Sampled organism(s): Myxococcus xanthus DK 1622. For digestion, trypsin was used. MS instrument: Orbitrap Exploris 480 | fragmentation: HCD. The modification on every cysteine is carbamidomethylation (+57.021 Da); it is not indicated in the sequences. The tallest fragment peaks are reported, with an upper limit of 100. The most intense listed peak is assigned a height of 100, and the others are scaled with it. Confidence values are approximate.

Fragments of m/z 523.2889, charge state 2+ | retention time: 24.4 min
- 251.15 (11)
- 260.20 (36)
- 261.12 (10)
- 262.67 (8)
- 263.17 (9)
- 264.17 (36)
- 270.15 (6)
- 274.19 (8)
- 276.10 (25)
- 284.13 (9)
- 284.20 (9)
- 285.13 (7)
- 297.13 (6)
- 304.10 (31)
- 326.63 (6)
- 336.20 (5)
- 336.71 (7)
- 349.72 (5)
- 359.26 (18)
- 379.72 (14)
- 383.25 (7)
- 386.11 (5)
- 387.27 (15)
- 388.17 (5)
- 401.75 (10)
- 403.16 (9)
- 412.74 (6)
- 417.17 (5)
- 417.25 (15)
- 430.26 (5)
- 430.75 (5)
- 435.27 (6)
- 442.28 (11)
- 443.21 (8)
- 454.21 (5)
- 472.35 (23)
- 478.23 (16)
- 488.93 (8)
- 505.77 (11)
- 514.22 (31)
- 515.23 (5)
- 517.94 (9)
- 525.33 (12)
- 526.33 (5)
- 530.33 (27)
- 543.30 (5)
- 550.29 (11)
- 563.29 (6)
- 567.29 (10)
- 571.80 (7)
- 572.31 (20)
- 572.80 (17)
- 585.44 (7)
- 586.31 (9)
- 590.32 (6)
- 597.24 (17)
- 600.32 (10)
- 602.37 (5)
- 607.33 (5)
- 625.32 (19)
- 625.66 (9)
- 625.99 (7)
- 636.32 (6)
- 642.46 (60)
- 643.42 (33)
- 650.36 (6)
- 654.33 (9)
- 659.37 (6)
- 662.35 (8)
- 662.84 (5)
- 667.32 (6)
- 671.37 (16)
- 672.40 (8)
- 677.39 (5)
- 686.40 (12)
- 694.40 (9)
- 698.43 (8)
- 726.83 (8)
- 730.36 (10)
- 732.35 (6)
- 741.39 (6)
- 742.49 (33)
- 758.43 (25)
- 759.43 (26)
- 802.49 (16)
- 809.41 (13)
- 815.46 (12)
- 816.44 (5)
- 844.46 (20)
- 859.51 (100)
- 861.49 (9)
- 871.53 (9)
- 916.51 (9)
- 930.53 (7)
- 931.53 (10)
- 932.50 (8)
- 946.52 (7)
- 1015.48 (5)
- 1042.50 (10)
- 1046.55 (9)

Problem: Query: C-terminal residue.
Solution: Lysine, i.e. K.

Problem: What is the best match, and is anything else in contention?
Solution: GEGCGILVLK
Confidence: 99%

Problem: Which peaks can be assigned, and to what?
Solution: 260.20 (y2), 284.20 (int(GIL)), 359.26 (y3), 386.11 (b4-18), 388.17 (int(GCGI)), 401.75 (y7^2+), 430.26 (y8^2+), 472.35 (y4), 585.44 (y5), 642.46 (y6), 802.49 (y7), 859.51 (y8)

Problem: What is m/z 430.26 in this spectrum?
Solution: m/z 430.26 is due to y8^2+, that is, the last 8 residues (GCGILVLK), charge 2+.

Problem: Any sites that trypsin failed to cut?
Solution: No missed cleavages.